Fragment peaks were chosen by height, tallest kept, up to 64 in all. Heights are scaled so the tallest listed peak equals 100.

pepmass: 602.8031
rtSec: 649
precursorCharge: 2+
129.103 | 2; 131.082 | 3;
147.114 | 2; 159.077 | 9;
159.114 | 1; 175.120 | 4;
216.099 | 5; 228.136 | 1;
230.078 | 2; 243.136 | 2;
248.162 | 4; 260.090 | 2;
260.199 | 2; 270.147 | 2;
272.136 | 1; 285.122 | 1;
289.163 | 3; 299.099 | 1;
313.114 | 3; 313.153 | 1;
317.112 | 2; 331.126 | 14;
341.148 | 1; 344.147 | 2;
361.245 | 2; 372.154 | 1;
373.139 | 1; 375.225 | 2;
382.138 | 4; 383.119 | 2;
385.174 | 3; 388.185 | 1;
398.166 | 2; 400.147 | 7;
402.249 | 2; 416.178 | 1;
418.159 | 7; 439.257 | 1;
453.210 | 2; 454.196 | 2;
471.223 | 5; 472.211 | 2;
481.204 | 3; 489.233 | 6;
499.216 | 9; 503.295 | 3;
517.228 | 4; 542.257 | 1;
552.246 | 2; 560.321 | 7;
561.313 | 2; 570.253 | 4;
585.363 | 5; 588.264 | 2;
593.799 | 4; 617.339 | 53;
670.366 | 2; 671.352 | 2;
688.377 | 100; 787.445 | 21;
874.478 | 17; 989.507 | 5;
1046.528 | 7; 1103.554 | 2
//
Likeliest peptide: TGGDSVAGGTINR (prob. 99%)
Monoisotopic mass: 1203.5844 Da
Bond coverage: 12 of 12
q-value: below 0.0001
Measured neutral mass: 1203.592 Da
Stretches of unproven order: none
Peak annotations: 175.120 [y(1)], 289.163 [y(2)], 402.249 [y(3)], 503.295 [y(4)], 560.321 [y(5)], 617.339 [y(6)], 688.377 [y(7)], 787.445 [y(8)], 874.478 [y(9)], 989.507 [y(10)], 1046.528 [y(11)], 1103.554 [y(12)], 159.077 [b(2)], 216.099 [b(3)], 331.126 [b(4)], 418.159 [b(5)], 517.228 [b(6)], 588.264 [b(7)], 272.136 [y(2)-NH3], 670.366 [y(7)-H2O], 671.352 [y(7)-NH3], 313.114 [b(4)-H2O], 400.147 [b(5)-H2O], 499.216 [b(6)-H2O], 570.253 [b(7)-H2O], 131.082 [a(2)], 489.233 [a(6)], 593.799 [precursor-H2O²⁺], 228.136 [int(IN)], 230.078 [int(GGD)], 260.090 [int(GDS)], 317.112 [int(GGDS)]

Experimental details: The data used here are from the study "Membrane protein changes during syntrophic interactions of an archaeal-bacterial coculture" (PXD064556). Species in the dataset: Nitratidesulfovibrio vulgaris str. Hildenborough and Methanococcus maripaludis S2. Experimental condition: material: whole cells; medium: CCMA medium, anaerobic, 37 °C; time: stationary phase. Proteins were subjected to digestion with trypsin. Instrument used: Orbitrap Exploris 480. Fragmentation used: HCD.